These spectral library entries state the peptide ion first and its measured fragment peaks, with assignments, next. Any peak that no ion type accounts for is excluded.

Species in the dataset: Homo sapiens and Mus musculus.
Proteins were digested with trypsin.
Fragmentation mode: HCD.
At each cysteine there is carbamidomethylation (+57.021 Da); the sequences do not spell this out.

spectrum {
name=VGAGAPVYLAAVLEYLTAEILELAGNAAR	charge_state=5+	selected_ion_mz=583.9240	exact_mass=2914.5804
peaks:
136.076 ... 99 imm(Y)
173.092 ... 12 internal TA
175.120 ... 9 y1
197.129 ... 14 internal PV
215.139 ... 12 internal LT
243.134 ... 24 internal LE
246.156 ... 9 y2
257.125 ... 8 internal NAA
302.135 ... 15 internal TAE
314.171 ... 7 internal AEI
317.194 ... 8 y3
328.198 ... 9 a5
336.693 ... 7 y7^2
356.188 ... 18 b5
360.192 ... 8 internal PVY
415.222 ... 14 internal LTAE
431.235 ... 14 y4
453.246 ... 10 b6
471.231 ... 7 y5-17
488.257 ... 100 y5
552.314 ... 25 b7
559.294 ... 82 y6
672.379 ... 49 y7
715.377 ... 37 b8
801.422 ... 44 y8
828.459 ... 14 b9
899.488 ... 10 b10
914.504 ... 32 y9
970.532 ... 19 b11
1027.586 ... 13 y10
1069.599 ... 16 b12
1156.637 ... 7 y11
}
Confidence in the match: secure

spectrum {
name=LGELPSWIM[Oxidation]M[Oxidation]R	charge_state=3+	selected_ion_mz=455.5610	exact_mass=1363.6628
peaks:
143.118 ... 22 a2
159.092 ... 100 imm(W)
171.112 ... 31 b2
175.119 ... 20 y1
300.154 ... 49 b3
371.171 ... 13 internal PSW
385.246 ... 18 a4
405.191 ... 36 y3-64
413.237 ... 18 b4
469.185 ... 37 y3
518.273 ... 34 y4-64
582.271 ... 36 y4
704.354 ... 21 y5-64
791.380 ... 15 y6-64
}
Confidence in the match: secure

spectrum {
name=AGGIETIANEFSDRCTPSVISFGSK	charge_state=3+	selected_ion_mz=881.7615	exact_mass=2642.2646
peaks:
120.081 ... 21 imm(F)
129.102 ... 19 y1-18
130.086 ... 9 y1-17
143.118 ... 22 internal GI-28
147.113 ... 14 y1
171.113 ... 9 internal GI
186.087 ... 17 b3
271.176 ... 44 a4
291.166 ... 11 y3
299.171 ... 15 b4
511.251 ... 11 b6-18
525.264 ... 18 y5
638.348 ... 8 y6
844.411 ... 19 y15^2
908.931 ... 11 y16^2
921.496 ... 17 y9
965.951 ... 30 y17^2
1001.469 ... 100 y18^2
1058.008 ... 44 y19^2
1108.540 ... 80 y20^2
1164.057 ... 21 y21-18^2
1173.058 ... 83 y21^2
}
Confidence in the match: secure

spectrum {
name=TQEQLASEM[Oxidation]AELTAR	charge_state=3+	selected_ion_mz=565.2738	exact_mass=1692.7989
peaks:
175.119 ... 34 y1
230.112 ... 57 b2
347.202 ... 26 y3
460.289 ... 51 y4
589.331 ... 65 y5
600.297 ... 24 b5
660.357 ... 100 y6
959.474 ... 27 y9-64
}
Confidence in the match: secure

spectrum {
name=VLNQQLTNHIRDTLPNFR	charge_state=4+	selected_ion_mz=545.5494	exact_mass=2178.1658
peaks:
185.164 ... 91 a2
213.159 ... 23 b2
228.134 ... 8 internal LN
243.108 ... 21 internal NQ
267.144 ... 8 y4^2
371.166 ... 9 internal NQQ
509.773 ... 9 y8^2
533.283 ... 28 y4
566.315 ... 13 y9^2
634.845 ... 15 y10^2
656.344 ... 14 y16^3
691.866 ... 26 y11^2
694.039 ... 7 y17^3
742.390 ... 79 y12^2
790.422 ... 11 y13-17^2
798.932 ... 93 y13^2
853.957 ... 7 y14-18^2
854.450 ... 23 y14-17^2
862.962 ... 100 y14^2
918.478 ... 16 y15-17^2
926.991 ... 21 y15^2
}
Confidence in the match: secure